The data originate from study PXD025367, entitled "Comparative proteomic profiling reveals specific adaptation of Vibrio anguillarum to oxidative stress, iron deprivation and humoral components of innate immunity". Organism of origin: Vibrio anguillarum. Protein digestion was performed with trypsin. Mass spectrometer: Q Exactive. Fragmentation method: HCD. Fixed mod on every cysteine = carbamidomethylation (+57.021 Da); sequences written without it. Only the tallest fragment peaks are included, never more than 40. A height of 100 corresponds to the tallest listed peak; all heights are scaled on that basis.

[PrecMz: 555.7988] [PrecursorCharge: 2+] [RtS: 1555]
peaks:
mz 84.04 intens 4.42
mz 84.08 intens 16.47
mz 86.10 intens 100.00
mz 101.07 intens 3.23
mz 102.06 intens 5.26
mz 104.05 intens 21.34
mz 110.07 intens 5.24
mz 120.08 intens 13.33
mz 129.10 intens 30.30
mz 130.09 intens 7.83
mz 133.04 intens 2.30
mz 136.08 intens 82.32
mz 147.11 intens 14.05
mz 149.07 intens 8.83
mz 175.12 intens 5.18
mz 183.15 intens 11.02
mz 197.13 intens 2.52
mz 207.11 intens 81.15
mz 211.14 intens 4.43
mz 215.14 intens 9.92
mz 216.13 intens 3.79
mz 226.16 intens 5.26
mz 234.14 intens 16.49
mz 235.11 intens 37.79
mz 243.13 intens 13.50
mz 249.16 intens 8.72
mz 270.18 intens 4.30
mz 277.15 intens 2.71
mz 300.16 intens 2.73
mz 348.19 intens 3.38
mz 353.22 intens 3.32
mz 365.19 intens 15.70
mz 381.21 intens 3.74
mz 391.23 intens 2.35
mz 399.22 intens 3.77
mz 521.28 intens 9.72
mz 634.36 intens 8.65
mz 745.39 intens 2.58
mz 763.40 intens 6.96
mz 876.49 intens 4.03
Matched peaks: 147.11 = y1 | 234.14 = y2 | 365.19 = y3 | 521.28 = y5 | 634.36 = y6 | 763.40 = y7 | 876.49 = y8 | 235.11 = b2 | 348.19 = b3 | 129.10 = y1-18 | 130.09 = y1-17 | 216.13 = y2-18 | 745.39 = y7-18 | 207.11 = a2 | 215.14 = int(IE-28) | 243.13 = int(IE) | 249.16 = int(YI-28) | 270.18 = int(LGV) | 277.15 = int(YI) | 300.16 = int(ELG) | 399.22 = int(ELGV) | 84.04 = imm(E-18) | 84.08 = imm(K-17) | 86.10 = imm(L/I) | 102.06 = imm(E) | 104.05 = imm(M) | 136.08 = imm(Y)
Top candidate: AYIELGVMSK, probability 99%
Elemental formula: C50H83N11O15S
Precursor mass error: +3.6 ppm
Backbone bonds with an ion: 7 of 9
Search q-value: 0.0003
Measured neutral mass: 1109.583 Da